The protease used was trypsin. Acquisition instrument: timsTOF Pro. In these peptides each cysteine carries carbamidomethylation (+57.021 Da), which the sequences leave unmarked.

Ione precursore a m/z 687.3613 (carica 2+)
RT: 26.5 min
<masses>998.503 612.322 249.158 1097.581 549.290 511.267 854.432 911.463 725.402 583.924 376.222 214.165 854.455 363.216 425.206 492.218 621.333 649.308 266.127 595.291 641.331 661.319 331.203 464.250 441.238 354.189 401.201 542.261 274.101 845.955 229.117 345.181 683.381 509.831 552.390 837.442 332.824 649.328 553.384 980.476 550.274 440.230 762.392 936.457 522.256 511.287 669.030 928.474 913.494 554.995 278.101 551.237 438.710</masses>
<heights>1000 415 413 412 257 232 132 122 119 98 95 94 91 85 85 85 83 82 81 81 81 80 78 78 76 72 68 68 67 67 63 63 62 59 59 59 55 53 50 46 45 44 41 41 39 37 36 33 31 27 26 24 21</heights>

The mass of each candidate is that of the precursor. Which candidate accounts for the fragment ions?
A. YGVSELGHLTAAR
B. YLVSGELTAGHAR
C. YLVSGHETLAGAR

B. The number of matched b and y ions is 2 for A, 12 for B and 6 for C.

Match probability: 99%
Peak identities: 249.158 -> a(2) | 266.127 -> int. AGH | 274.101 -> int. SGE | 376.222 -> b(3) | 401.201 -> int. GELT | 440.230 -> y(4) | 511.267 -> y(5) | 549.290 -> y(11)++ | 595.291 -> y(6)-NH3 | 612.322 -> y(6) | 649.328 -> b(6) | 725.402 -> y(7) | 762.392 -> b(7) | 854.455 -> y(8) | 911.463 -> y(9) | 980.476 -> y(10)-H2O | 998.503 -> y(10) | 1097.581 -> y(11)